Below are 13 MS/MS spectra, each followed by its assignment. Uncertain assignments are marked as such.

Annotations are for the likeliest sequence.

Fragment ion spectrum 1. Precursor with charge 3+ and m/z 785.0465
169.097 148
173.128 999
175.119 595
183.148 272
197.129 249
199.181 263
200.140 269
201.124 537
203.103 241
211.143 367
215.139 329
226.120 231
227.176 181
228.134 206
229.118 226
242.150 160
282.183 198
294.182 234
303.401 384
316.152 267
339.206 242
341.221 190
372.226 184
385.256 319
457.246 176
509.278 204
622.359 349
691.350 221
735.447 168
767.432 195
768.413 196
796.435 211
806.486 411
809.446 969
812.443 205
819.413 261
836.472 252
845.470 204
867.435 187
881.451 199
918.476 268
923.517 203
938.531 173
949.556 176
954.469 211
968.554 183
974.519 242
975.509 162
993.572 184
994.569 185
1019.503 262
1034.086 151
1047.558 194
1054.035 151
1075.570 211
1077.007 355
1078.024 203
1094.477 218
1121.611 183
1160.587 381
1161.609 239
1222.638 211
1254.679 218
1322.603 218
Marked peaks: 173.13: a(2), 201.12: b(2), 1160.59: y(9), 1077.01: y(18)++, 918.48: y(7), 316.15: b(3), 1019.50: y(17)++, 819.41: y(6), 294.18: y(2), 691.35: y(5), 1094.48: b(10), 341.22: int LVQ, 457.25: y(3)
Proposed peptide: TVDLQDAEEAVELVQYAYFK, carrying a sodium ion in place of a proton (+21.982 Da) at an undetermined site - 40%
Measured neutral mass: 2352.118 Da

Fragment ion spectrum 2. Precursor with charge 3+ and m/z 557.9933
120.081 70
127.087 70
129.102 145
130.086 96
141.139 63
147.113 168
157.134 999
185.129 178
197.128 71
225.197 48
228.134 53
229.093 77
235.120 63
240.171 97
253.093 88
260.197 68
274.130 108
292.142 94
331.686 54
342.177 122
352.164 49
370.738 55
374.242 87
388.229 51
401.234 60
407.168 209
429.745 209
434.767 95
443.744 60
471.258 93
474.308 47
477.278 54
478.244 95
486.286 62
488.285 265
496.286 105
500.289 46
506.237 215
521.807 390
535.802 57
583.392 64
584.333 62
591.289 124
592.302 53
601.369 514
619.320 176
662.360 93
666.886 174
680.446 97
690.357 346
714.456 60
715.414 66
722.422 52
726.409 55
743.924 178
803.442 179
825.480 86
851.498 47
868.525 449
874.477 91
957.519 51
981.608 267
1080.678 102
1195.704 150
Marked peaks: none made
Proposed peptide: unknown
Measured neutral mass: 1670.958 Da

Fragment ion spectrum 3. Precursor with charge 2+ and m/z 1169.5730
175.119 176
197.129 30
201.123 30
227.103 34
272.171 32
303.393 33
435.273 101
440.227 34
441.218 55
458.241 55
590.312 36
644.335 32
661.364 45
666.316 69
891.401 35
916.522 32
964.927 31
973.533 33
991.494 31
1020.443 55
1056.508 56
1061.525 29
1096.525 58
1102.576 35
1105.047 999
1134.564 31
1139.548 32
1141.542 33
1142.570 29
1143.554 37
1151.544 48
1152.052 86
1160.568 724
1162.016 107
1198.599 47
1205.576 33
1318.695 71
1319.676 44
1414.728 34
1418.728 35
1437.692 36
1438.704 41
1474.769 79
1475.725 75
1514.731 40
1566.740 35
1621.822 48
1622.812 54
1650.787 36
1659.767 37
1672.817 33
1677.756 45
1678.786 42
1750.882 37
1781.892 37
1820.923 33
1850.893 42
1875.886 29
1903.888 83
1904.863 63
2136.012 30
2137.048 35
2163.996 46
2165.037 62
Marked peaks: none made
Proposed peptide: no confident match
Measured neutral mass: 2337.131 Da

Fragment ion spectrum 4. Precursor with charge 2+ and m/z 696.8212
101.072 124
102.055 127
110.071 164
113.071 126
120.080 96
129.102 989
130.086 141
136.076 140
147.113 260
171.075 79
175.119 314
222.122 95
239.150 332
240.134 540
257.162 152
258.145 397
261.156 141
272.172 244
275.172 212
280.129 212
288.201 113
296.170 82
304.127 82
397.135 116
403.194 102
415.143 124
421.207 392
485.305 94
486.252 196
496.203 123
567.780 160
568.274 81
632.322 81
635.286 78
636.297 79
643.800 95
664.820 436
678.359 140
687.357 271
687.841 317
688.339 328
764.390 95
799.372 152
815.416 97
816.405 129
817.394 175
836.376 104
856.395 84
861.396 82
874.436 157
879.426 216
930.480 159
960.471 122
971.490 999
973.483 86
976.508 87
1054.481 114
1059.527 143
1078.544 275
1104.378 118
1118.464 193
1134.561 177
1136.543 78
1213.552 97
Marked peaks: 129.10: y(1)-H2O, 664.82: parent-CH4SO++, 258.15: y(2)-NH3, 147.11: y(1), 879.43: y(7), 275.17: y(2), 1118.46: b(10), 257.16: y(2)-H2O, 130.09: y(1)-NH3, 102.06: imm E, 415.14: b(4), 101.07: imm Q, 496.20: b(5)-H2O, 960.47: y(8)-H2O, 397.14: b(4)-H2O, 764.39: y(6), 856.40: b(8), 171.08: a(2), 636.30: y(5)
Proposed peptide: (pyro)-ESESVDKVM(ox)DQK - 70%
Measured neutral mass: 1391.628 Da

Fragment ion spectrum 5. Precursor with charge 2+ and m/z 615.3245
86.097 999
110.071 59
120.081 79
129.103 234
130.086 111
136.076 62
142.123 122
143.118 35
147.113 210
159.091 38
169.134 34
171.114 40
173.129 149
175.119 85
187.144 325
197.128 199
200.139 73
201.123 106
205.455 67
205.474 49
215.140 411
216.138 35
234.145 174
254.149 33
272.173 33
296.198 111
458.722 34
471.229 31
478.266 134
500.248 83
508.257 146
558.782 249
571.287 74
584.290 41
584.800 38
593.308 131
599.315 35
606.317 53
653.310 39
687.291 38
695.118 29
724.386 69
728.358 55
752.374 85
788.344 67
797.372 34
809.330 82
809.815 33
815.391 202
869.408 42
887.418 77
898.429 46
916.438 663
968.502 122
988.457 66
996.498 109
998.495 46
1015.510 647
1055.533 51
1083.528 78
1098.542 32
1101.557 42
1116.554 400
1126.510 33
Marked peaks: 86.10: imm L/I, 916.44: y(8), 1015.51: y(9), 215.14: b(2), 1116.55: y(10), 187.14: a(2), 558.78: y(10)++, 129.10: y(1)-H2O, 147.11: y(1), 815.39: y(7), 197.13: b(2)-H2O, 234.15: y(2), 173.13: int TV-CO, 508.26: y(9)++, 478.27: y(4), 968.50: a(9), 296.20: b(3)-H2O, 130.09: y(1)-NH3, 996.50: b(9), 201.12: int TV, 752.37: b(7), 120.08: imm F, 1083.53: b(10), 724.39: a(7), 728.36: y(6), 606.32: parent-H2O++, 1055.53: a(10), 898.43: y(8)-H2O, 653.31: b(6), 216.14: y(2)-H2O, 797.37: y(7)-H2O, 458.72: y(8)++, 1098.54: y(10)-H2O
Proposed peptide: ITVTSEVPFSK with a sodium ion in place of a proton (+21.982 Da); the site is not settled - 90%
Protein match: Large ribosomal subunit protein eL22 (RPL22, P35268); Taxon: Homo sapiens; Measured neutral mass: 1228.634 Da

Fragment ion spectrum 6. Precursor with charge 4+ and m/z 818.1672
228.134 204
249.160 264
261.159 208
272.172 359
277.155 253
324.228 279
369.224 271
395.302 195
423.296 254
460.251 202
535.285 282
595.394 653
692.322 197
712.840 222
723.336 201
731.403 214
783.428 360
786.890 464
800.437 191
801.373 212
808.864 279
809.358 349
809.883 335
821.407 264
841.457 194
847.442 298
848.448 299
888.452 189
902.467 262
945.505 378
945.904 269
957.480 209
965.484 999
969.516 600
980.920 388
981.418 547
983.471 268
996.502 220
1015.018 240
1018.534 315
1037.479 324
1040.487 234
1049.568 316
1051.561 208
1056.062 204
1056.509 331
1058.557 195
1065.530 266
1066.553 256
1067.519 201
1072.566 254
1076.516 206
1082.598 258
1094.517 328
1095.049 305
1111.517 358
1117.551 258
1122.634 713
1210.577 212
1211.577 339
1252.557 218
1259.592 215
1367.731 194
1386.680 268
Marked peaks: 1122.63: y(10), 595.39: y(5), 1111.52: b(10), 1211.58: b(11) isotope, 1040.49: b(9), 1210.58: b(11), 841.46: y(7)
Proposed peptide: LPFM(ox)FTTGEAVLYEATN(deam)PFPAIMDPLPLR as its M+1 isotope - 35%; or LPFM(ox)FTTGEAVLYEATNPFPAIMDPLPLR as its M+2 isotope - 25%
Measured neutral mass: 3268.640 Da (M+1 peak)

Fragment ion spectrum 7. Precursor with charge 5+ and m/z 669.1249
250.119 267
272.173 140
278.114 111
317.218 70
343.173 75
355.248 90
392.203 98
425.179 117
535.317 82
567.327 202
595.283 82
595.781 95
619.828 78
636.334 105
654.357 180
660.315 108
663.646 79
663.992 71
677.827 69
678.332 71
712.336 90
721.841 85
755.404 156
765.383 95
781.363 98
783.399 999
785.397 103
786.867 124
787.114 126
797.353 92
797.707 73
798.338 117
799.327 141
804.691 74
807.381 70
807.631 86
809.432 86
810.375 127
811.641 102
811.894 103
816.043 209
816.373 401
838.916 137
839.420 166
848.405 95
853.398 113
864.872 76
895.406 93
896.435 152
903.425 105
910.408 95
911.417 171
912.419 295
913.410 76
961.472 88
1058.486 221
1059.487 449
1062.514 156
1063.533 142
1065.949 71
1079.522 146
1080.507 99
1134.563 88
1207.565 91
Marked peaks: 783.40: b(7), 1059.49: b(19)-NH3++, 816.37: y(21)+++ isotope, 816.04: y(21)+++, 567.33: b(5), 654.36: b(6), 839.42: b(15)++ isotope, 755.40: a(7), 1079.52: y(9), 838.92: b(15)++, 392.20: b(7)++, 595.78: y(10)-NH3++, 765.38: b(7)-H2O, 1207.57: y(10), 355.25: b(3), 712.34: y(12)++, 535.32: y(5), 595.28: y(10)-H2O++, 619.83: b(11)++, 343.17: int GER, 678.33: y(11)++ isotope, 317.22: y(3), 677.83: y(11)++
Proposed peptide: VVRPDSELGERPPEDNQS(-h2o)FQYDHEAFLGK - 35%
Measured neutral mass: 3340.588 Da

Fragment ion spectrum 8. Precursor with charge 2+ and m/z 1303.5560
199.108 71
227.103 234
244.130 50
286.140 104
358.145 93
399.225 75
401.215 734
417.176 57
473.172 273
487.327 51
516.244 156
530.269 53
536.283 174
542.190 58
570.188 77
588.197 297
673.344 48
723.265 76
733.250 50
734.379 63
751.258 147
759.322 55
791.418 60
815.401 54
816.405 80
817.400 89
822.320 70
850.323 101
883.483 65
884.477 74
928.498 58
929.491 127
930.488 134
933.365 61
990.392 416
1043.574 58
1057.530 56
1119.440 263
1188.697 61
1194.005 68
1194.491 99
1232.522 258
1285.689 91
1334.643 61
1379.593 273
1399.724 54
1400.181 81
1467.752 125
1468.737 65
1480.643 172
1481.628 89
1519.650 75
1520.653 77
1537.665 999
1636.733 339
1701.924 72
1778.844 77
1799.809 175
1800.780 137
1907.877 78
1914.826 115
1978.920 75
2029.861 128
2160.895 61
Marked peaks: 1537.67: y(13), 401.22: y(3), 990.39: y(8), 1636.73: y(14), 588.20: int PEMDD, 473.17: int PEMD, 1379.59: y(11), 1119.44: y(9), 1232.52: y(10), 227.10: int PE, 1799.81: y(15), 1480.64: y(12), 516.24: y(4), 751.26: int PEMDDY, 2029.86: y(17), 1914.83: y(16), 358.15: int PEM, 1520.65: y(13)-NH3, 1519.65: y(13)-H2O, 199.11: int PE-CO, 1194.01: y(20)++, 2160.90: y(18), 759.32: y(6)
Proposed peptide: FAPEMDDYVGTFLEGC(pam)QDDPER as its M+1 isotope - 99%
Calculated mass: 2604.0785 Da; Protein match: Myb-binding protein 1A (MYBBP1A, Q9BQG0); Taxon: Homo sapiens; Measured neutral mass: 2605.097 Da (M+1 peak)

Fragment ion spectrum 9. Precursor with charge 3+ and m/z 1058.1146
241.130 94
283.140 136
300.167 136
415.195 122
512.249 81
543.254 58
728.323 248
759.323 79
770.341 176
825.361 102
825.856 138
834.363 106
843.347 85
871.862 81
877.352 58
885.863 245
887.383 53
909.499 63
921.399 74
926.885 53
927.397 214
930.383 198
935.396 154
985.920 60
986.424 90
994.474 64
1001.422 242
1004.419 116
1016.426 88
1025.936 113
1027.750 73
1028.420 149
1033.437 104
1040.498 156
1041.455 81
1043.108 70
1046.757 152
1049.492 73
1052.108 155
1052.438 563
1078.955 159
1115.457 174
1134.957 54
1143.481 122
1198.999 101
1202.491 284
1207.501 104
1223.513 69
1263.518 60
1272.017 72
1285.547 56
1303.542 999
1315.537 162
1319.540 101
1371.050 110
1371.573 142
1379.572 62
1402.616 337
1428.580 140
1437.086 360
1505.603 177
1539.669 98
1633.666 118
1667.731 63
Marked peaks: 1303.54: y(12), 1052.44: parent-NH3+++, 1437.09: y(26)++, 1402.62: y(13), 1202.49: y(11), 728.32: y(6), 885.86: b(15)++, 1001.42: y(9), 927.40: y(17)++, 930.38: y(8), 1505.60: b(13), 770.34: y(14)++, 1115.46: y(10), 1315.54: y(24)++, 1078.96: y(20)++, 1052.11: parent-H2O+++, 935.40: b(16)++, 1028.42: y(19)++, 1428.58: y(26)-NH3++, 825.86: y(15)-NH3++, 283.14: b(2)-NH3, 300.17: b(2), 415.20: b(3), 1143.48: y(21)++, 1633.67: b(14), 1371.05: y(25)-NH3++, 834.36: y(15)++, 1207.50: y(22)++, 825.36: y(15)-H2O++, 1319.54: b(11), 1199.00: y(22)-NH3++, 1539.67: y(14), 986.42: b(17)++ isotope, 1016.43: b(8), 843.35: y(7), 512.25: y(4), 759.32: b(6), 1272.02: y(23)++, 1667.73: y(15), 1379.57: y(25)++, 1263.52: y(23)-NH3++, 985.92: b(17)++, 877.35: b(15)-NH3++, 543.25: b(4), 1285.55: y(12)-H2O, 1134.96: y(21)-NH3++, 887.38: b(7), 926.89: b(16)-NH3++
Proposed peptide: (cam)-NKDQSEQETSDADQHVTSNASDSESSYR - 70%
Measured neutral mass: 3171.322 Da

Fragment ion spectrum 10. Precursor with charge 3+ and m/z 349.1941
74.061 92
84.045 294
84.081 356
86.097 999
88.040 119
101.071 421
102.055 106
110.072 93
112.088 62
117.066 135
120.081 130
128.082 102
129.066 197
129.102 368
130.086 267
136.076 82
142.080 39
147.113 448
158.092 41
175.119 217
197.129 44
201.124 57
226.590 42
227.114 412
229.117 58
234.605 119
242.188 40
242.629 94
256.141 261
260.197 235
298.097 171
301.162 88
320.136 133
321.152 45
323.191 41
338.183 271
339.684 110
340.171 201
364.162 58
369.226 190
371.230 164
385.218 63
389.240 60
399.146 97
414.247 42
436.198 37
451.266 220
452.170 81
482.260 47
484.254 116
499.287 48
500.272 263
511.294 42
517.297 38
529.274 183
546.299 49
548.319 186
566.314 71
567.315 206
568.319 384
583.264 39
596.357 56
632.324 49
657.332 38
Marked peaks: 86.10: imm L/I, 147.11: y(1), 101.07: imm Q, 129.10: y(1)-H2O, 84.08: imm K-NH3, 84.05: imm E-H2O, 130.09: y(1)-NH3, 500.27: y(4)-NH3, 260.20: y(2), 529.27: b(4), 371.23: y(3)-H2O, 117.07: a(1), 88.04: imm D, 102.06: imm E, 74.06: y(1)++, 301.16: b(2), 385.22: int RLD, 112.09: imm R-NH3, 389.24: y(3), 632.32: y(5), 499.29: y(4)-H2O, 414.25: b(3), 242.19: y(2)-H2O, 142.08: b(2)-H2O++, 517.30: y(4), 657.33: b(5)
Proposed peptide: (cam)-SRLDQELK - 70%
Measured neutral mass: 1044.560 Da

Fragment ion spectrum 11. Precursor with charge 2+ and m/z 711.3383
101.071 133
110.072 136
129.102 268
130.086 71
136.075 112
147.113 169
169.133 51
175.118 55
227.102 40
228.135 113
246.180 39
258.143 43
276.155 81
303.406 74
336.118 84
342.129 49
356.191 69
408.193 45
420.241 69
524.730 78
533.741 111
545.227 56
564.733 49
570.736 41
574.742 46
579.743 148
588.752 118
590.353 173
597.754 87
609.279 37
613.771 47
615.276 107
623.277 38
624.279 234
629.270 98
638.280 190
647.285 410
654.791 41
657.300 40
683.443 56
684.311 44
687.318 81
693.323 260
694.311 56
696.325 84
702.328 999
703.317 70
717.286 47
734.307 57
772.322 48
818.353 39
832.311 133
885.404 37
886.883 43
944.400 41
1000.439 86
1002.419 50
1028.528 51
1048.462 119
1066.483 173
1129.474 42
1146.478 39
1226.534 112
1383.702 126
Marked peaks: 702.33: parent-H2O++, 129.10: y(1)-H2O, 590.35: y(6), 1066.48: y(10), 147.11: y(1), 101.07: imm Q, 832.31: b(7), 1048.46: y(10)-H2O, 228.14: b(2), 533.74: y(10)++, 524.73: y(10)-H2O++, 130.09: y(1)-NH3, 420.24: y(4), 356.19: b(3), 1002.42: b(9), 717.29: b(6), 258.14: int GIS, 654.79: y(12)++, 246.18: y(2)
Proposed peptide: LNQPPEDGISSVK + a potassium ion in place of a proton (+37.956 Da) (site open) - 90%
Protein match: Mitotic checkpoint protein BUB3 (BUB3, O43684); Taxon: Homo sapiens; Measured neutral mass: 1420.662 Da

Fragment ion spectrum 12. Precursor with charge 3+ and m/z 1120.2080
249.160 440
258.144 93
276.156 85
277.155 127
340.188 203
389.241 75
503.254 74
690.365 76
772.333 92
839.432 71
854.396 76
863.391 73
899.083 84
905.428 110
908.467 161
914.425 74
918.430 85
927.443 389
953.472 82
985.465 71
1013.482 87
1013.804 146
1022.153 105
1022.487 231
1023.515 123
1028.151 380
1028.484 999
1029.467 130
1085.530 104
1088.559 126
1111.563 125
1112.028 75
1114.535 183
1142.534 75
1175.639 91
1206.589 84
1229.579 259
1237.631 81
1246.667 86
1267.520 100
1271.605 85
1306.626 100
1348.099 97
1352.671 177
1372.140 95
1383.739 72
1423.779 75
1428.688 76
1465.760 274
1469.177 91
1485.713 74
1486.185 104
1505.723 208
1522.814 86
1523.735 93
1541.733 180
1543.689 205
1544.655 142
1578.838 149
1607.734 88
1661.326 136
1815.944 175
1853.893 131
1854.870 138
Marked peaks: 249.16: a(2), 1543.69: b(13), 340.19: int LPE, 1114.54: parent-NH3+++, 1541.73: y(27)++, 1815.94: y(16), 908.47: y(16)++, 277.16: b(2), 1306.63: y(23)++, 1372.14: y(24)++, 258.14: y(2)-H2O, 772.33: b(13)++, 1175.64: y(10), 1246.67: y(11), 276.16: y(2), 1206.59: y(21)++, 690.37: y(6), 1428.69: y(25)++, 1142.53: y(20)++, 389.24: y(3), 1485.71: b(26)++, 503.25: b(4), 1383.74: y(12)
Proposed peptide: YLPELMAEKDSLDPSFTHAMQLLTAEIEK, carrying a potassium ion in place of a proton (+37.956 Da) at an undetermined site - 40%
Measured neutral mass: 3357.602 Da

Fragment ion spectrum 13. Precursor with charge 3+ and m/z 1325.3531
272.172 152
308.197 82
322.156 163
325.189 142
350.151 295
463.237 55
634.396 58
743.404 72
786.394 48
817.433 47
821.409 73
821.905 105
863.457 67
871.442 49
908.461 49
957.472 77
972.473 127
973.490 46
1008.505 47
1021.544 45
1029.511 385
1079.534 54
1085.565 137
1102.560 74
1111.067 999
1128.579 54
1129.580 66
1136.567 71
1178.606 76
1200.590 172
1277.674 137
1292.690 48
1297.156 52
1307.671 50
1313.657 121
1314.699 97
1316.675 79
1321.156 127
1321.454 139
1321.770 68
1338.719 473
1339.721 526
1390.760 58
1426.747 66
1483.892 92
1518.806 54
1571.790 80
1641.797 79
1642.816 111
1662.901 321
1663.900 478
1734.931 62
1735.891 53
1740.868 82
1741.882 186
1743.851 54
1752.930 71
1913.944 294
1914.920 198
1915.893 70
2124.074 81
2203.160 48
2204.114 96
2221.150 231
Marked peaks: 1111.07: y(19)++, 1913.94: y(16), 2221.15: y(19), 1200.59: y(10), 272.17: y(2), 1085.57: y(9), 1277.67: b(13), 972.47: y(8), 1313.66: y(11), 2204.11: y(19)-NH3, 308.20: int PPL, 2124.07: y(18), 957.47: y(16)++, 1178.61: b(12), 1102.56: y(19)-NH3++, 743.40: y(6), 1752.93: b(17), 863.46: b(9), 1426.75: y(12), 1734.93: b(17)-H2O, 1390.76: b(14), 1079.53: b(11), 1518.81: b(15), 1735.89: b(17)-NH3
Proposed peptide: GPVGNEPLVTDVVLQSFPPLPSC(pam)EILDINDEQTLPR as its M+1 isotope - 90%
Calculated mass: 3972.0190 Da; Protein match: Kinesin-like protein KIF23 (KIF23, Q02241); Taxon: Homo sapiens; Measured neutral mass: 3973.037 Da (M+1 peak)

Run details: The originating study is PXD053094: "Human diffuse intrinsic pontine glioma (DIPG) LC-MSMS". The sample material stems from Homo sapiens. Sample details: material: anti-Flag immunoprecipitate from whole-cell lysate; extract: Flag affinity pull-down, SDS-PAGE gel bands. Digestion was done with trypsin. Acquisition: HCD on Q Exactive HF.